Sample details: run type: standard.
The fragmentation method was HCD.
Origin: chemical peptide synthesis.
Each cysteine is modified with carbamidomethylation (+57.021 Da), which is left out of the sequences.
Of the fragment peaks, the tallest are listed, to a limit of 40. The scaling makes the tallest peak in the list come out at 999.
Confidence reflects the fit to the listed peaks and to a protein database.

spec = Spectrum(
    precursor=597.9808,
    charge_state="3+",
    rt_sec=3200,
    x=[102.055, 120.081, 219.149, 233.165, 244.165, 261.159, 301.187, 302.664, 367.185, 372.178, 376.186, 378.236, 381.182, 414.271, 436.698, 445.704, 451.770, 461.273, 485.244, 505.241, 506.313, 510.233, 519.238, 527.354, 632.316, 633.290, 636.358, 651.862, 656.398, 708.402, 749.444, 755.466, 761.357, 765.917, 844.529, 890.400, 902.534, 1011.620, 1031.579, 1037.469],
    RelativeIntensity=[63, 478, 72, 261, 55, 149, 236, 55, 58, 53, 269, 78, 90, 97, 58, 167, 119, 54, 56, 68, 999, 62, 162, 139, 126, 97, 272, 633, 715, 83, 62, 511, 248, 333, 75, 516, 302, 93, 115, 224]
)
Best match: GGRVDFEEFVELIGPK
Match confidence: 99%
Elemental formula: C82H126N20O25 | Calculated mass: 1790.9203 Da | Share of listed intensity explained: 61% | Backbone bonds with an ion: 10 of 15 | Neutral mass: 1790.921 Da | Residues the ladder does not order: G1-D5, P15-K16
Explained peaks:
- 244.165: y2
- 301.187: y3
- 414.271: y4
- 527.354: y5
- 656.398: y6
- 755.466: y7
- 378.236: y7²⁺
- 902.534: y8
- 451.770: y8²⁺
- 1031.579: y9
- 485.244: b5
- 632.316: b6
- 761.357: b7
- 381.182: b7²⁺
- 890.400: b8
- 445.704: b8²⁺
- 1037.469: b9
- 519.238: b9²⁺
- 633.290: b11²⁺
- 372.178: b7-H2O²⁺
- 436.698: b8-H2O²⁺
- 510.233: b9-H2O²⁺
- 376.186: int. EFV
- 102.055: Imm-E
- 120.081: Imm-F